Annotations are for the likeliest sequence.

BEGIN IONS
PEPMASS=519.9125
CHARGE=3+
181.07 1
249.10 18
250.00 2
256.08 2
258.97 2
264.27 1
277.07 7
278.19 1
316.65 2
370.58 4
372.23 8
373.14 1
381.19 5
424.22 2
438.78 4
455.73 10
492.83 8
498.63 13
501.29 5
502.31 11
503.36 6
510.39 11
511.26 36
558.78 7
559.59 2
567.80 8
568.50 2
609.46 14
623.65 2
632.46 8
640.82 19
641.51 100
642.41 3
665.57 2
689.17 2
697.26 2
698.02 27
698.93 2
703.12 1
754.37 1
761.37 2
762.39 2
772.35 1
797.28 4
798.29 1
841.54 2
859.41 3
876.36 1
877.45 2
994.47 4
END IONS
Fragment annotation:
249.10  a2
277.07  b2
316.65  y5²⁺
372.23  y6-H2O²⁺
381.19  y6²⁺
438.78  y7²⁺
558.78  y9-H2O²⁺
567.80  y9²⁺
632.46  y5
641.51  y10²⁺
698.02  y11²⁺
761.37  y6
797.28  b6
798.29  b6 13C
859.41  y7-NH3
Rank 1: YLM[Oxidation]EEDEDAYK[Label:2H(4)]K[Label:2H(4)]
How sure: very strong
Chemical formula: C67H92[2H]8N14O26S
Monoisotopic mass: 1556.7156 Da
Error: +0.0 ppm
Explained intensity: 53%
Bond coverage: 6 of 11
Protein's organism: Homo sapiens
Measured neutral mass: 1556.716 Da
Order not fixed by the main ion series: D8-K12

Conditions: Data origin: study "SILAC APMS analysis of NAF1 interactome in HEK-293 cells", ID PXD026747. The sample under study is from Homo sapiens. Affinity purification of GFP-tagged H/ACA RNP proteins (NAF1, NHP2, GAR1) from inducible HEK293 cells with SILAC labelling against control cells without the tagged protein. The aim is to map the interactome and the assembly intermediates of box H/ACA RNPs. Sample conditions: strain: Flp-In T-REx 293; material: cells; time: 3 h induction. The digestion used trypsin. Measurements were performed with LTQ Orbitrap Elite as the instrument. Fragment tolerance: 0.5 m/z.